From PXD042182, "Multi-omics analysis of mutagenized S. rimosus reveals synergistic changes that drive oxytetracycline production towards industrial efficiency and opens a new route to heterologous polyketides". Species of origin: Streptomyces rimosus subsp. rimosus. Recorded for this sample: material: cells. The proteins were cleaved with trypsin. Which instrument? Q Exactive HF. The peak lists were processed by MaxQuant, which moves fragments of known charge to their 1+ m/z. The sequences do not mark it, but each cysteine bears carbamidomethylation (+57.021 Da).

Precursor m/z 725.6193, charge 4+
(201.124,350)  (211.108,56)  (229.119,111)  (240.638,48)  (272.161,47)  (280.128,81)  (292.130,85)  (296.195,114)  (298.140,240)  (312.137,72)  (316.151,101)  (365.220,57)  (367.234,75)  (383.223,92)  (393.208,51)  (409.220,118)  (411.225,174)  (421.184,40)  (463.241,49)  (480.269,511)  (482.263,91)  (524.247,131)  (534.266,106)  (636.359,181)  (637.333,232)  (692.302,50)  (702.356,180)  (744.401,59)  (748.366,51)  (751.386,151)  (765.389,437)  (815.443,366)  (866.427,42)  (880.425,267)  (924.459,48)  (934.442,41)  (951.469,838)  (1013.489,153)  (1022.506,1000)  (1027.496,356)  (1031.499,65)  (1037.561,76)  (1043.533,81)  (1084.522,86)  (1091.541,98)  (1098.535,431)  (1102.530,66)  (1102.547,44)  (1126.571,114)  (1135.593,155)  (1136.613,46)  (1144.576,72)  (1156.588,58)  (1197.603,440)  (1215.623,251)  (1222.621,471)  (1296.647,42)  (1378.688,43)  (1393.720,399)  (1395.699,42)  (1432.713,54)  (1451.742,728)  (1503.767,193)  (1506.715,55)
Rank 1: IPADHPLAPMTAYQPVVAFEDGVPHAR (0.99)
Molecular formula: C132H199N35O37S; Theoretical neutral mass: 2898.4487 Da; Intensity explained: 38%; Backbone bonds with an ion: 15 of 26; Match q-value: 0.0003; Protein's organism: Streptomyces rimosus
Fragment annotation:
240.64 y_4++
296.20 internal PVV
367.23 internal PVVA
421.18 internal PADH
463.24 y_4-NH3
480.27 y_4
534.27 b_5
636.36 y_6
744.40 b_7
751.39 y_7
815.44 b_8
880.43 y_8
1027.50 y_9
1043.53 b_10
1098.54 y_10
1126.57 b_11-H2O
1144.58 b_11
1197.60 y_11
1215.62 b_12
1378.69 b_13
1393.72 y_13
1503.77 y_14-H2O